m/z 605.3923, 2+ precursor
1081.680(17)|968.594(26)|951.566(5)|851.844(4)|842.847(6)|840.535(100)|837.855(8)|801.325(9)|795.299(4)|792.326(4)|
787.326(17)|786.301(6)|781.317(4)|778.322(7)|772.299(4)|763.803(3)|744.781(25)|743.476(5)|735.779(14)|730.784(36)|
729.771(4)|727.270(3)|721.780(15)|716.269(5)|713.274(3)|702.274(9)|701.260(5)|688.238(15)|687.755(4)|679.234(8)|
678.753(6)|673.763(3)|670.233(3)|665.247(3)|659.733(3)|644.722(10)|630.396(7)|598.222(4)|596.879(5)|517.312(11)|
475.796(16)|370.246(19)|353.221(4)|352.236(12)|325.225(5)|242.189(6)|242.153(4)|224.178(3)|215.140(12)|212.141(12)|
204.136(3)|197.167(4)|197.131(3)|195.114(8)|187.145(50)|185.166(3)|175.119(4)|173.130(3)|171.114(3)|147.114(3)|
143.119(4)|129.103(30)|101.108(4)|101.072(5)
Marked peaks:
ion	m/z
Q immonium	101.072
a1	101.108
y1	175.119
b2-H2O	224.178
b2	242.189
b3-H2O	352.236
b3-NH3	353.221
b3	370.246
y8-H2O++	475.796
y4	517.312
prec-NH3++	596.879
y5	630.396
y6	743.476
y7	840.535
y8-NH3	951.566
y8	968.594
y9	1081.680
Matches:
  KLQPLLTQLR | confident
Calculated monoisotopic mass: 1208.7605 Da
Mass error: +7.9 ppm
Matched intensity: 38%
Observed mass: 1208.770 Da
Residues the ladder does not order: T7-L9

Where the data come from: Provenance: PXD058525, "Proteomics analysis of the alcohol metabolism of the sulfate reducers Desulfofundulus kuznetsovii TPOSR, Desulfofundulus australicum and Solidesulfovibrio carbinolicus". Conditions of this sample: material: cells; genotype: wild type; treatment: electron donor: methanol; dose: 20 mM; medium: sulfate basal medium with cobalt and vitamin B12; time: mid-exponential phase. The enzyme used for digestion was trypsin. MS2 spectra: HCD, acquired on Orbitrap Exploris 480.